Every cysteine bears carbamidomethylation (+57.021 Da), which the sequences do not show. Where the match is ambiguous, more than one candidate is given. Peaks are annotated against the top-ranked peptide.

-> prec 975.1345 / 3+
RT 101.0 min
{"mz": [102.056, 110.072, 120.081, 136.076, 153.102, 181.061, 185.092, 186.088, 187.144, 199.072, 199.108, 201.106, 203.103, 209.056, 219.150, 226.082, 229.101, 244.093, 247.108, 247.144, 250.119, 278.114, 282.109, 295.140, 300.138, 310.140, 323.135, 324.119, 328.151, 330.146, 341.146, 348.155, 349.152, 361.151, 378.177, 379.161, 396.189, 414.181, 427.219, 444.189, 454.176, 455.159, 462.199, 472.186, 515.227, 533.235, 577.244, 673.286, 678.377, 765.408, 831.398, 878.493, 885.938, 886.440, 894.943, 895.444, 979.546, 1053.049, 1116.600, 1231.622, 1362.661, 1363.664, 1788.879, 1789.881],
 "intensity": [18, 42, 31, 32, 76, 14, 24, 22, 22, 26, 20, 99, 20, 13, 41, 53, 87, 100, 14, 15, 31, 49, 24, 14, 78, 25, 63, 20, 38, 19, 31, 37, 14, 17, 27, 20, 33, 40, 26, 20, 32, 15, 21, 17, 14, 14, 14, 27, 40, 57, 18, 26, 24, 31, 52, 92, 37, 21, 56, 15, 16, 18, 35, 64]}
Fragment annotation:
244.093: b2
895.444: y15 2+ isotope
300.138: int PMA
1789.881: y15 isotope
323.135: b3-H2O
765.408: y6
1116.600: y9
226.082: b2-H2O
894.943: y15 2+
110.072: H immonium
678.377: y5
414.181: int NPMA
328.151: int PTE
979.546: y8
1788.879: y15
136.076: Y immonium
454.176: b4-H2O
886.440: y15-H2O 2+ isotope
341.146: b3
120.081: F immonium
673.286: int PTEVMD
878.493: y7
427.219: int PTEV
310.140: int PTE-H2O
885.938: y15-H2O 2+
324.119: b3-NH3
379.161: int NYT
444.189: a4
102.056: a1
1363.664: y11 isotope
361.151: int NYT-H2O
472.186: b4
1362.661: y11
1231.622: y10
455.159: b4-NH3
577.244: int PMANY
349.152: int ANY
Best match: ENPMANYTTIPTEVMDHTISPFMRK (strong, 90%)
Mods: none | Mass error: +3.5 ppm | Explained intensity: 62% | Cleavages seen: 11 of 24 | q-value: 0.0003 | Organism: Mus musculus | Neutral mass: 2922.382 Da | Order not shown by the fragments: E1-N2, A5-I10, P11-V14, P21-K25

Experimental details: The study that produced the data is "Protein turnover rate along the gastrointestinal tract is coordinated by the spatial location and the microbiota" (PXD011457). This sample is of Mus musculus origin. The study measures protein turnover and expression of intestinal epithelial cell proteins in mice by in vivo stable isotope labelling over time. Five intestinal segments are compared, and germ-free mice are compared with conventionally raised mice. Sample details: fraction: SAX fraction pH 3. The digest was prepared with trypsin. The fragmentation method was HCD.